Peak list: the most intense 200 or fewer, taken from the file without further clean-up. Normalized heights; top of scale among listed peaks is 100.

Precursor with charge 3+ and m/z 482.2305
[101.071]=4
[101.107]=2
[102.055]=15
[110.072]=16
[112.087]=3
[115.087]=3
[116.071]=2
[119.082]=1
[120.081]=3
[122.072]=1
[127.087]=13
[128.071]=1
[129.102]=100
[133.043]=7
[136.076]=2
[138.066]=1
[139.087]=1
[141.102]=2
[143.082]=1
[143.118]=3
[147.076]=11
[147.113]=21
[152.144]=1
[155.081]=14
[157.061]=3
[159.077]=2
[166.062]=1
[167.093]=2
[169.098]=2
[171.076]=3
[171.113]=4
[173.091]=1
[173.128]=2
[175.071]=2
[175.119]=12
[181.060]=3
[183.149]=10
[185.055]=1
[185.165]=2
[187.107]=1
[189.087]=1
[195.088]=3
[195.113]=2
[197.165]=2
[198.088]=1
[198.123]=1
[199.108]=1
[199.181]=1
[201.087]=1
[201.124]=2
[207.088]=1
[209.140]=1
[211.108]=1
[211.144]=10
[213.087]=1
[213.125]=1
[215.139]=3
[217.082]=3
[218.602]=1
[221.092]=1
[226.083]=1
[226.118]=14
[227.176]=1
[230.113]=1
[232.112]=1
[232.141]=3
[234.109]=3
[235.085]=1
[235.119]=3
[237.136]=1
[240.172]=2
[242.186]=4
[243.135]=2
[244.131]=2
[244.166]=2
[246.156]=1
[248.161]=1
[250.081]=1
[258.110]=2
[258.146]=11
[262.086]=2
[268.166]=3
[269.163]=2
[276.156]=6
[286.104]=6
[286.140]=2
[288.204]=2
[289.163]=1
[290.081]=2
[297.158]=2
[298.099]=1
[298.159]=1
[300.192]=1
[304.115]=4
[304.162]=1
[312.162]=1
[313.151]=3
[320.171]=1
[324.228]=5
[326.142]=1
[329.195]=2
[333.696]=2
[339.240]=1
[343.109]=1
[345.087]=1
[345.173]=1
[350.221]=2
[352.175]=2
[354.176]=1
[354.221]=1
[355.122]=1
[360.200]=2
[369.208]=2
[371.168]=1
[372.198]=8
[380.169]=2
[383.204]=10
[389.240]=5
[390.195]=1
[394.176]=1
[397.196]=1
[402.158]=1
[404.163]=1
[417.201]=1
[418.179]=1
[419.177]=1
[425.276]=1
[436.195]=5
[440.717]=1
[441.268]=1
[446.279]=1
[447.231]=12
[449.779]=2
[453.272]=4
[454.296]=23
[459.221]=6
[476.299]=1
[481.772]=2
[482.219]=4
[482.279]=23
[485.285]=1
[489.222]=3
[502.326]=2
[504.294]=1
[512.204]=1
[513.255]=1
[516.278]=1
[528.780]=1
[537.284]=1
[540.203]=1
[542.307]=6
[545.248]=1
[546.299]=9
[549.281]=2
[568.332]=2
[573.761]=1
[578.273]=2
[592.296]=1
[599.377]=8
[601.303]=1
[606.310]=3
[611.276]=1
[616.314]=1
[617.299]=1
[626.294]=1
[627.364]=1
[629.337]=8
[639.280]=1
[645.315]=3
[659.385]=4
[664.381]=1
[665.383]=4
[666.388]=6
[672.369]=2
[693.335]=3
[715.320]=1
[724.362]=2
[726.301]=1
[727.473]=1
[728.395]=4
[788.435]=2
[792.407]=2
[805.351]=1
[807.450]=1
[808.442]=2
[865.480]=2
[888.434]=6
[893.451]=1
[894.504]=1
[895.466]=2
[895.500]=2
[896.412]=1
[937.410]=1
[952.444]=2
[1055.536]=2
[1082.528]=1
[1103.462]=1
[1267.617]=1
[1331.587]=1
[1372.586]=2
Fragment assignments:
y1+ +R	175.119
y2+ +G	232.141
y4+ +GM[Oxidation]	436.195
y4++	218.602
y5+ +I	549.281
y6+ +G	606.310
y7+ +S	693.335
y8+ +V	792.407
y9+ +C[Carbamidomethyl]	952.444
y10++ +H	545.248
y11++ +G	573.761
y13+ +GQ	1331.587
b2+ +IG	171.113
b9+	896.412
y4-CH4SO+	372.198
y4-NH3+	419.177
y5-CH4SO+	485.285
y6-CH4SO+	542.307
y7-CH4SO+	629.337
y9-CH4SO+	888.434
y10-CH4SO++	513.255
a2+	143.118
immonium Q	101.071
immonium H	110.072
immonium R-NH3	112.087
immonium C(cam)	133.043
Putative peptide: IGQGHC[Carbamidomethyl]VSGIGM[Oxidation]GR
Conf.: probable
Formula: C57H97N21O19S2; Monoisotopic mass: 1443.6711 Da; Bond coverage: 12 of 13; Order taken from the database: G11-M12
Looks chimeric with: SSELVSANR, 2+, precursor 481.75. Ions: b2+ 175.071, y2+ 289.163, b3+ 304.115, y3+ 360.200, b4+ 417.201, y4+ 447.231, y5+ 546.299, y6+ 659.385

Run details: In terms of species, the sample is from Canis lupus familiaris. Conditions of this sample: material: secretome (conditioned medium) of adipose-derived mesenchymal stem cells; medium: DMEM low glucose. Proteins were cut into peptides with trypsin. Instrument used: Q Exactive Plus.